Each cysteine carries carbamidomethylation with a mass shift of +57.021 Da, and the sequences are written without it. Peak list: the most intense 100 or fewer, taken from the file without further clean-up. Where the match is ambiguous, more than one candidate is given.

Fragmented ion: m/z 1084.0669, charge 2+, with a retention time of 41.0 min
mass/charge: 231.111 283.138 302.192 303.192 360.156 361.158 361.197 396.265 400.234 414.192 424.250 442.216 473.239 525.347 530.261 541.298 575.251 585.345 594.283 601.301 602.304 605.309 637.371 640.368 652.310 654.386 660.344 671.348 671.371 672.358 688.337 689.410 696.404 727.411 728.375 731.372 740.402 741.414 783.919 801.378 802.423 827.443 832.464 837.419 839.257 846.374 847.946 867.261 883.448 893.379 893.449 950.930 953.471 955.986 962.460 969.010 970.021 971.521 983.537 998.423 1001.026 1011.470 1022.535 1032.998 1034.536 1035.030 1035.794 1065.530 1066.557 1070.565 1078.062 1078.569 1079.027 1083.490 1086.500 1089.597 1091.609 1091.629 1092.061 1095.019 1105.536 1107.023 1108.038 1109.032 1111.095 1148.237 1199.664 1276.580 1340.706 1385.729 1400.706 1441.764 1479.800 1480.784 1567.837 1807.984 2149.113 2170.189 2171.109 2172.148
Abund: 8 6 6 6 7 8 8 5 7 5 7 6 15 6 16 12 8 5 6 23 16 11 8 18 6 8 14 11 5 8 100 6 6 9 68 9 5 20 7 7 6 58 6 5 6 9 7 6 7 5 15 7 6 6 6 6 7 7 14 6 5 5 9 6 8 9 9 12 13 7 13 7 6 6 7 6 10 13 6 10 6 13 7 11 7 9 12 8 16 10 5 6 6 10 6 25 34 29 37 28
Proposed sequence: MVELGASPANITGVVGPCIGPK - 0.90
Bonds covered: 10 of 21; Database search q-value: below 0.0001; Protein match: Purine nucleoside phosphorylase (CCNA_00523, A0A0H3C4W1); Protein's organism: Caulobacter vibrioides; Measured neutral mass: 2166.119 Da
Assigned peaks:
231.111,b2
283.138,PAN internal
360.156,b3
473.239,b4
530.261,b5
601.301,b6
602.304,b6 isotope
671.348,y6
688.337,b7
728.375,y7
740.402,y15++
783.919,y16++
827.443,y8
847.946,y18++
969.010,y20++
983.537,y10
1065.530,b11-H2O
1066.557,y11-H2O
1340.706,b14
1479.800,y15
1807.984,y19

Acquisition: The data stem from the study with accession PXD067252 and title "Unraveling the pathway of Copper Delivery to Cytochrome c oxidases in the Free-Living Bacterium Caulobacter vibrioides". Taxon: Caulobacter vibrioides NA1000. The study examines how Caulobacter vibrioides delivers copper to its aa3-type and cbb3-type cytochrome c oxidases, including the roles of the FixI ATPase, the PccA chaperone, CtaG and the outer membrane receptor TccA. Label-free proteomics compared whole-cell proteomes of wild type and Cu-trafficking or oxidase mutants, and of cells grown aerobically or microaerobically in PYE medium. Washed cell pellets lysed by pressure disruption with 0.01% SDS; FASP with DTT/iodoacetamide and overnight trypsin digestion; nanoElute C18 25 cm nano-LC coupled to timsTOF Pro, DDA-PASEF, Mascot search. Sample conditions: strain: NA1000; material: whole cells. The protease here was trypsin. MS used: timsTOF Pro.